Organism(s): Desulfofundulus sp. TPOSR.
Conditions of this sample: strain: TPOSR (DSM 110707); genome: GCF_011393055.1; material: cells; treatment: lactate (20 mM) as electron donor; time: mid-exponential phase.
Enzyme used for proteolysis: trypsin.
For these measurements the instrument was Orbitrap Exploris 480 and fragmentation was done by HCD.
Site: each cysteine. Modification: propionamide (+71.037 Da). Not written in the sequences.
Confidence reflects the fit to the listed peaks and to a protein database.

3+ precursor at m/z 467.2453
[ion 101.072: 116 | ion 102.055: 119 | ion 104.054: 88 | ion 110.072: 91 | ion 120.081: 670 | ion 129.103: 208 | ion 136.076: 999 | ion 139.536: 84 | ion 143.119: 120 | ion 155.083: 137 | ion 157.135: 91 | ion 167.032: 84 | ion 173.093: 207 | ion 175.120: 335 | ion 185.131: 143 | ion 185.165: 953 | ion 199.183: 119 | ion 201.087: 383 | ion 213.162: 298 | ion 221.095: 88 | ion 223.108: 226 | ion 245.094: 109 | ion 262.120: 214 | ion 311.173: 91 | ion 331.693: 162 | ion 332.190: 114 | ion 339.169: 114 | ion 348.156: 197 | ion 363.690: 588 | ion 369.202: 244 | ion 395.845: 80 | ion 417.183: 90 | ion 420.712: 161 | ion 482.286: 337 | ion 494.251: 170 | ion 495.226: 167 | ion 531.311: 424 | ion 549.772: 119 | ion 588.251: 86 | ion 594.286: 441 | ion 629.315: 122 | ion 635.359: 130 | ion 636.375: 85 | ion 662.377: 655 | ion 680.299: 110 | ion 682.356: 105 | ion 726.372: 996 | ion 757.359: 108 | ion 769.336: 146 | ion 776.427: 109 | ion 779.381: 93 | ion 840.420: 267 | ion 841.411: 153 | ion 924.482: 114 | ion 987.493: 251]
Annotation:
175.12 → y1
369.20 → y3
482.29 → y4
629.32 → y5
726.37 → y6
363.69 → y6++
840.42 → y7
420.71 → y7++
987.49 → y8
494.25 → y8++
594.29 → y10++
213.16 → b2
662.38 → y6-CH4SO
331.69 → y6-CH4SO++
549.77 → y9-H2O++
185.17 → a2
157.14 → int(LA-CO)
173.09 → int(AE-CO)
185.13 → int(LA)
201.09 → int(AE)
262.12 → int(FN)
348.16 → int(AEF)
102.06 → immonium E
104.05 → immonium M
110.07 → immonium H
120.08 → immonium F
Candidates, best first:
1) VLAEFNPM(ox)LGHR (99%)
Calculated mass: 1398.7078 Da
Precursor error: +4.5 ppm